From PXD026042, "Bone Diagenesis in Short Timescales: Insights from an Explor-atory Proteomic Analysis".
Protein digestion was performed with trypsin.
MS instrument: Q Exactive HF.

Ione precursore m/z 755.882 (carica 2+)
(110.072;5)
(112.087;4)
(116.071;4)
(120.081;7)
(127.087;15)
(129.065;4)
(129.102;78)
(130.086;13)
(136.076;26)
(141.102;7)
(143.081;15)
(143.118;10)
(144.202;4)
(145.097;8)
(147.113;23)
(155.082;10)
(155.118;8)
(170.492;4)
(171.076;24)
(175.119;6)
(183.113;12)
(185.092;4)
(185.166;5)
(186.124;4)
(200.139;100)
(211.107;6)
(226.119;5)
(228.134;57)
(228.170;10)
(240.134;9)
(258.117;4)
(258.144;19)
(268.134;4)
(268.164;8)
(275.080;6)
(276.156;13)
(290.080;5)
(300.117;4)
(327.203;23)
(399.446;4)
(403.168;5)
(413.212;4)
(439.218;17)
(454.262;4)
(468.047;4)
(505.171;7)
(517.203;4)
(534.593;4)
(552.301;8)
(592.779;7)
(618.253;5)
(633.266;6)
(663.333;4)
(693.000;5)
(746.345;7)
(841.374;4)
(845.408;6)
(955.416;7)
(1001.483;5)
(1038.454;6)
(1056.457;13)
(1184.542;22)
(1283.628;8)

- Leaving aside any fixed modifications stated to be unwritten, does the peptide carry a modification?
  The answer is yes: carbamidomethylation on C7.

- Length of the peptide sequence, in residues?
  It contains 12 residues.

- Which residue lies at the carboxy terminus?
  K (lysine).

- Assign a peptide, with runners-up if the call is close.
  NLVKTNC[Carbamidomethyl]ELYEK
ID confidence: firm, 99%
Competing matches: none found

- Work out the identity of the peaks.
  129.10 -> y1-H2O; 130.09 -> y1-NH3; 136.08 -> imm(Y); 147.11 -> y1; 200.14 -> a2; 211.11 -> b2-NH3; 228.13 -> b2; 228.17 -> int. VK; 258.14 -> y2-H2O; 275.08 -> int. NC[Carbamidomethyl]; 276.16 -> y2; 290.08 -> int. C[Carbamidomethyl]E; 327.20 -> b3; 439.22 -> y3; 505.17 -> int. TNC[Carbamidomethyl]E; 517.20 -> int. NC[Carbamidomethyl]EL; 552.30 -> y4; 592.78 -> y9++; 663.33 -> y5-H2O; 841.37 -> y6; 955.42 -> y7; 1038.45 -> y8-H2O; 1056.46 -> y8; 1283.63 -> y10

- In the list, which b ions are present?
  b2 and b3.

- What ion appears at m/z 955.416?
  Assignment for m/z 955.416: y7, i.e. the last 7 residues (NCELYEK), charge 1+.